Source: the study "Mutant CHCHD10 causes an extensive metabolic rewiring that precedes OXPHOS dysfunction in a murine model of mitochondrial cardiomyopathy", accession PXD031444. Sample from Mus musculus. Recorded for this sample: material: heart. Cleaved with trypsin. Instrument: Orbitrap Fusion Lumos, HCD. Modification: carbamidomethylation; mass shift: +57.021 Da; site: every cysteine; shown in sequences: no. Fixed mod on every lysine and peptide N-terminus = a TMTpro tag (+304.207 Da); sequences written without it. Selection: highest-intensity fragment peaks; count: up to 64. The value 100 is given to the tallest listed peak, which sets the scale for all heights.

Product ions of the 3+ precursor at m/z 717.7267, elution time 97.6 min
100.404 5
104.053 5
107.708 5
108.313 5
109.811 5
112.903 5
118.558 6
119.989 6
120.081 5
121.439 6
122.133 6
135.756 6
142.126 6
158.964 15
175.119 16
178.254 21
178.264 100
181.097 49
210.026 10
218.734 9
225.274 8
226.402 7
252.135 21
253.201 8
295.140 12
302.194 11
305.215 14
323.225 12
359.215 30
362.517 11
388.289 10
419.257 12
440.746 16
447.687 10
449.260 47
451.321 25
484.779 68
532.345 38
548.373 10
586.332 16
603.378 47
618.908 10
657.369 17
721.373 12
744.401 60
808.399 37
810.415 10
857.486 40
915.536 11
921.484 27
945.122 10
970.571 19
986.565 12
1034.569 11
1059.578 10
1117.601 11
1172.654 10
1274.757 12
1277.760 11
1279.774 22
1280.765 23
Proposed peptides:
* NIANPTAMLLSATNM(ox)LR | 0.99
Chemical formula: C85[13C]7H160N24[15N]2O28S2
Calculated mass: 2150.1512 Da
Mass error: +3.3 ppm
Precursor neutral mass: 2150.158 Da
Order not fixed by the main ion series: N4-T6, A12-L16
Annotation:
104.053: immonium M
175.119: y(1)
305.215: cleaved tag
419.257: b(1)
532.345: b(2)
586.332: y(5)-CH4SO
603.378: b(3)
657.369: y(6)-CH4SO
721.373: y(6)
744.401: y(7)-CH4SO
808.399: y(7)
810.415: y(15)^2+
857.486: y(8)-CH4SO
915.536: b(6)
921.484: y(8)
970.571: y(9)-CH4SO
986.565: b(7)
1034.569: y(9)
1117.601: b(8)
1172.654: y(11)-CH4SO